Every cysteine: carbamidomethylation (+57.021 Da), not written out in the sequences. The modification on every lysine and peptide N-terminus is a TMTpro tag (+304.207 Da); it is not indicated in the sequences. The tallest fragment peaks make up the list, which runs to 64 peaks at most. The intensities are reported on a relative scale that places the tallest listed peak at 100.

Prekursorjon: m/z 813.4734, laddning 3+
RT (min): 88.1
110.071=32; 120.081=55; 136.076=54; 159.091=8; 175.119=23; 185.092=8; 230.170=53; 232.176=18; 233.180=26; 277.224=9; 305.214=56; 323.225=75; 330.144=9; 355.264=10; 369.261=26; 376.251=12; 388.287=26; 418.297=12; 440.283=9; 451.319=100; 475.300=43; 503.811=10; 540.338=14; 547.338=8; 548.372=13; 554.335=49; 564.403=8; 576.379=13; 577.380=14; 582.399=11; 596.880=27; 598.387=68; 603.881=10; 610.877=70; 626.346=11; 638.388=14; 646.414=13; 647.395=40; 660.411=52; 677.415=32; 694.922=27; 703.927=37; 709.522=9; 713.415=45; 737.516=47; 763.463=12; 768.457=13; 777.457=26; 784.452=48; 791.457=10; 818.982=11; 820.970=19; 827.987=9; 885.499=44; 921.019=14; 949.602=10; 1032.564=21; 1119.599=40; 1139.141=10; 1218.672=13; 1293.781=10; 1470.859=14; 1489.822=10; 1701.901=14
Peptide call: KPDGTLVSFTADFK
Certainty: 0.99
Mods: only the fixed ones | Chemical formula: C94[13C]21H183N19[15N]6O31 | Monoisotopic mass: 2437.4038 Da | Backbone bonds with an ion: 12 of 13 | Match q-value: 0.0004 | From protein: Out at first protein homolog (OAF, Q86UD1) | Location: 63-76 | Measured neutral mass: 2437.398 Da | Order taken from the database: P2-D3
Fragment assignments:
m/z 451.319: y1
m/z 610.877: b6++
m/z 598.387: y2
m/z 305.214: intact tag
m/z 120.081: imm. F
m/z 660.411: b7++
m/z 554.335: b5++
m/z 784.452: y4
m/z 737.516: b1
m/z 713.415: y3
m/z 885.499: y5
m/z 475.300: b3++
m/z 1119.599: y7
m/z 703.927: b8++
m/z 694.922: b8-H2O++
m/z 369.261: b1++
m/z 777.457: b9++
m/z 1032.564: y6
m/z 921.019: b12++
m/z 1701.901: y13
m/z 1218.672: y8
m/z 768.457: b9-H2O++
m/z 818.982: b10-H2O++
m/z 503.811: b4++
m/z 949.602: b3
m/z 1489.822: y11
m/z 827.987: b10++
m/z 709.522: a1

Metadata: The material is from Homo sapiens. Protease: trypsin. Instrument: Orbitrap Exploris 480; fragmentation: HCD.